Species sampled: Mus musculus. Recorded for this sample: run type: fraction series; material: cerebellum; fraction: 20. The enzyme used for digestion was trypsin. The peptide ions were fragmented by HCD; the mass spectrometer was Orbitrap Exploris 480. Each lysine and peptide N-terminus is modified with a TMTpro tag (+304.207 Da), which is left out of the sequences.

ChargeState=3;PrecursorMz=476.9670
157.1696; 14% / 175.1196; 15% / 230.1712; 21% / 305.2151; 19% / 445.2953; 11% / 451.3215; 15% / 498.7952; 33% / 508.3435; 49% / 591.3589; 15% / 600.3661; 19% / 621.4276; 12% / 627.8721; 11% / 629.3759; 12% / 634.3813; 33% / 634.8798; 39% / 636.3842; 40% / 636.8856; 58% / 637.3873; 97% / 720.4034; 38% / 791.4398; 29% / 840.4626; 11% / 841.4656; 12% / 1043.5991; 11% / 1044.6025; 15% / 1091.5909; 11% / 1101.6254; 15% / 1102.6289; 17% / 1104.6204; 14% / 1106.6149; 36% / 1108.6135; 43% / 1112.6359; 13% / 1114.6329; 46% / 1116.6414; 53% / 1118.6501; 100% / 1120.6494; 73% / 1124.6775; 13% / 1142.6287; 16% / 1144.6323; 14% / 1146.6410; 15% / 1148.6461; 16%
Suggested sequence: FREAIGK
Conf.: tentative
Other candidates: FREALGK [tentative]
The I/L forms fit the peaks equally well.
Neutral mass: 1427.879 Da
Peak assignments (best match): 305.2151: intact tag; 451.3215: y1; 508.3435: y2; 591.3589: b2-NH3; 621.4276: y3; 720.4034: b3-NH3; 791.4398: b4-NH3